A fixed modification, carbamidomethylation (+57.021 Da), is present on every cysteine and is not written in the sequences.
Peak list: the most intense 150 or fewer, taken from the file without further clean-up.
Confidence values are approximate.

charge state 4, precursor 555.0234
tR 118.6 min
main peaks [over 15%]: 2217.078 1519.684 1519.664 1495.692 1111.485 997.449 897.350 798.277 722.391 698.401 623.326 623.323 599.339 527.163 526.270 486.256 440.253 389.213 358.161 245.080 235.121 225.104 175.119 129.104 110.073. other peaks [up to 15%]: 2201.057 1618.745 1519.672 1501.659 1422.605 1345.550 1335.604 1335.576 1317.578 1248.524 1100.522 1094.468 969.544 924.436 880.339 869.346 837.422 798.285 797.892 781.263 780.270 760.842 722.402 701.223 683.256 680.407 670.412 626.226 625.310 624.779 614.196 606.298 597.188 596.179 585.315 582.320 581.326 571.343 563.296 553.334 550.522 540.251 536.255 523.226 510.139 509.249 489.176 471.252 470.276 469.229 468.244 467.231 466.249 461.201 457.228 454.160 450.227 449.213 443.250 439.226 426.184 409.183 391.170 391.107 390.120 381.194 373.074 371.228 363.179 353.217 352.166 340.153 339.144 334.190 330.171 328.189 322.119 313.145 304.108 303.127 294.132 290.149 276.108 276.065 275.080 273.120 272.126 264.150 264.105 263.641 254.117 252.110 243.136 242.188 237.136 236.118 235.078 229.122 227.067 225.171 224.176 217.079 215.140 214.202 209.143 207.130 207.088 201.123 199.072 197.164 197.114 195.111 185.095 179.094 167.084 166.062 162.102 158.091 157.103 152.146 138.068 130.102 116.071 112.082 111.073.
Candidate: KLEDIVPSSHNCDVPHVDR
Conf.: 0.99
Modified residues: only the fixed ones; Elemental formula: C93H149N29O32S; Precursor mass error: +0.0 ppm; Explained intensity: 55%; Cleavages seen: 17 of 18; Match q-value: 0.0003; Precursor neutral mass: 2216.064 Da; Order not fixed by the main ion series: K1-L2
Ion assignments:
mz,ion
175.119,y1
290.149,y2
389.213,y3
195.111,y3^2+
526.270,y4
263.641,y4^2+
623.326,y5
722.391,y6
837.422,y7
997.449,y8
1111.485,y9
624.779,y10^2+
1335.604,y11
1422.605,y12
1519.672,y13
1618.745,y14
540.251,y14^3+
242.188,b2
371.228,b3
486.256,b4
599.339,b5
698.401,b6
1495.692,b13
797.892,b14^2+
158.091,y1-17
273.120,y2-17
509.249,y4-17
606.298,y5-17
1094.468,y9-17
1317.578,y11-18
1501.659,y13-18
224.176,b2-18
353.217,b3-18
468.244,b4-18
469.229,b4-17
235.121,b4-17^2+
581.326,b5-18
582.320,b5-17
680.407,b6-18
571.343,a5
670.412,a6
550.522,p-18^4+
2217.078,p
215.140,internal LE-28
237.136,internal HV
243.136,internal LE
252.110,internal HN
272.126,internal PSS
275.080,internal NC
276.065,internal CD
328.189,internal DIV
334.190,internal VPH
339.144,internal SHN
340.153,internal LED-18
358.161,internal LED
409.183,internal PSSH
449.213,internal DVPH
457.228,internal EDIV
489.176,internal NCDV
523.226,internal PSSHN
527.163,internal HNCD
683.256,internal PSSHNC
110.073,imm H

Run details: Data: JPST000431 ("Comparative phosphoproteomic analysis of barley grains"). The study asks how abscisic acid signalling through protein phosphorylation changes during after-ripening, when barley seed dormancy is lost. Phosphoproteomes of embryos from barley grains were compared. Sample conditions: organism: Hordeum vulgare; material: seed embryo; extract: phosphopeptide enrichment (HAMMOC). The protease used was trypsin. MS instrument: TripleTOF 5600.